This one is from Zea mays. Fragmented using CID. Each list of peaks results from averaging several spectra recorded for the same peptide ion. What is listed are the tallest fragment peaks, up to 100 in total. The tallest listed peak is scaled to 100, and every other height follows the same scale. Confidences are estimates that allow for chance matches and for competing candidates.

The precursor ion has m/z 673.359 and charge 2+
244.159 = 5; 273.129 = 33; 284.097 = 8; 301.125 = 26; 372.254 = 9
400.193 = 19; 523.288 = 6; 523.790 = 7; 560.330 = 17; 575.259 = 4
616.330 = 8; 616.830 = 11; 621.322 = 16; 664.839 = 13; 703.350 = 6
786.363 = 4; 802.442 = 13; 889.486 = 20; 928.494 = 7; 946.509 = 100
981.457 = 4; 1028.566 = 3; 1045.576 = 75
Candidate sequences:
1. NWVGSELSTKPK (0.99)
Theoretical neutral mass: 1344.7038 Da | Backbone bonds with an ion: 8 of 11
Peak annotations: 244.16 is y2 | 372.25 is y3 | 560.33 is y5 | 802.44 is y7 | 889.49 is y8 | 946.51 is y9 | 1045.58 is y10 | 523.29 is y10++ | 616.33 is y11++ | 301.13 is b2 | 400.19 is b3 | 786.36 is b7 | 928.49 is y9-H2O | 1028.57 is y10-NH3 | 284.10 is b2-NH3 | 273.13 is a2 | 664.84 is p-NH3++ | 523.79 is y10++ M+1 | 616.83 is y11++ M+1